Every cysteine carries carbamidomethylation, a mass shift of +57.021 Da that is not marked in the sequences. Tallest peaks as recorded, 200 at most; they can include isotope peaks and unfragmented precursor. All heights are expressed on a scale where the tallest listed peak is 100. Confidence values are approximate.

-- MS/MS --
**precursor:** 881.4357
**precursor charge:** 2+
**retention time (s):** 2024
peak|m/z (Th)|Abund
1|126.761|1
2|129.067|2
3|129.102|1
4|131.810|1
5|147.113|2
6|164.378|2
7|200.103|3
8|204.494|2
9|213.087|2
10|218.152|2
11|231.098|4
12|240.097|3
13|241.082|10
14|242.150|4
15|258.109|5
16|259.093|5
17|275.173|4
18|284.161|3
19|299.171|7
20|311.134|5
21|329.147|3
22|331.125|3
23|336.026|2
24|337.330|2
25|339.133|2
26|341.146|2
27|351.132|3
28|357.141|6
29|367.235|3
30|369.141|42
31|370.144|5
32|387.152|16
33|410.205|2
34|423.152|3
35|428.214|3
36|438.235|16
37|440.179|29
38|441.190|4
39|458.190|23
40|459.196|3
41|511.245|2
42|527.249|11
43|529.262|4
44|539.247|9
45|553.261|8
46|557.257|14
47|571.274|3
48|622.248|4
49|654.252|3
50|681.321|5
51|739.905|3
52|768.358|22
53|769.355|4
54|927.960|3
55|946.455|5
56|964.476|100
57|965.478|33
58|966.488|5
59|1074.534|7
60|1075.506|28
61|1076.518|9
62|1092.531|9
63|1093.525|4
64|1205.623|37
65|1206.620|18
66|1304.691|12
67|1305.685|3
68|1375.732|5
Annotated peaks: [(147.113, "y1 +K"), (218.152, "y2 +A"), (275.173, "y3 +G"), (438.235, "y4 +Y"), (553.261, "y5 +D"), (681.321, "y6 +Q"), (768.358, "y7 +S"), (964.476, "y9 +PV"), (1092.531, "y10 +Q"), (1205.623, "y11 +L"), (1304.691, "y12 +V"), (1375.732, "y13 +A"), (259.093, "b2 +EE"), (387.152, "b3 +Q"), (458.190, "b4 +A"), (557.257, "b5 +V"), (129.102, "y1-H2O"), (946.455, "y9-H2O"), (1074.534, "y10-H2O"), (1075.506, "y10-NH3"), (241.082, "b2-H2O"), (369.141, "b3-H2O"), (440.179, "b4-H2O"), (539.247, "b5-H2O"), (231.098, "a2"), (529.262, "a5"), (129.067, "internal GA"), (200.103, "internal QA"), (240.097, "internal EQ-H2O"), (242.150, "internal LQ"), (258.109, "internal EQ"), (284.161, "internal PVS"), (299.171, "internal QAV"), (311.134, "internal EQA-H2O"), (329.147, "internal EQA"), (331.125, "internal SQD"), (428.214, "internal EQAV"), (527.249, "internal PVSQD"), (370.144, "b3-H2O 13C"), (459.196, "b4 13C"), (769.355, "y7 13C"), (965.478, "y9 13C"), (966.488, "y9 13C2"), (1076.518, "y10-NH3 13C"), (1093.525, "y10 13C"), (1206.620, "y11 13C"), (1305.685, "y12 13C")]
Match: EEQAVLQPVSQDYGAK
Reliability: confident
Runners-up: none close
Modified residues: none; Molecular formula: C76H120N20O28; Error: -0.7 ppm; Intensity explained: 91%; Neutral mass: 1760.857 Da

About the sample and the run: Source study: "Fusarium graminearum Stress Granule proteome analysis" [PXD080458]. The sample was obtained from Fusarium graminearum. Recorded for this sample: extract: stress granule-enriched fraction. Digest: trypsin. Measured on Q Exactive.